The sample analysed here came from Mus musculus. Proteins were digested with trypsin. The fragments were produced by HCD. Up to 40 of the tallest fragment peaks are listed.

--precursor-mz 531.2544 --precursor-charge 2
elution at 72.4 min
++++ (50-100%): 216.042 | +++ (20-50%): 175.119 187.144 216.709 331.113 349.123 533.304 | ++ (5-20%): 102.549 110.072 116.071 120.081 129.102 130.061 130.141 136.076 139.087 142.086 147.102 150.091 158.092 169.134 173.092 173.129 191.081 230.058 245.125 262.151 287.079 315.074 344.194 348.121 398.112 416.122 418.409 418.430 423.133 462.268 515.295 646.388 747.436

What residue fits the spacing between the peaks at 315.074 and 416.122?
Difference 101.048, in line with threonine (T) (residue mass 101.048).

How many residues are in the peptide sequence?
Its length is 9 residues.

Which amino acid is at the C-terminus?
Residue: arginine (R).

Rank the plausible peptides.
Y(ph)ATLATVSR
Confidence: 99%

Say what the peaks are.
| m/z | ion |
|---|---|
| 136.076 | imm Y |
| 158.092 | y1-NH3 |
| 173.092 | internal-AT |
| 175.119 | y1 |
| 216.042 | a1 |
| 245.125 | y2-NH3 |
| 262.151 | y2 |
| 287.079 | a2 |
| 315.074 | b2 |
| 344.194 | y3-NH3 |
| 398.112 | b3-H2O |
| 416.122 | b3 |
| 462.268 | y4 |
| 515.295 | y5-H2O |
| 533.304 | y5 |
| 646.388 | y6 |
| 747.436 | y7 |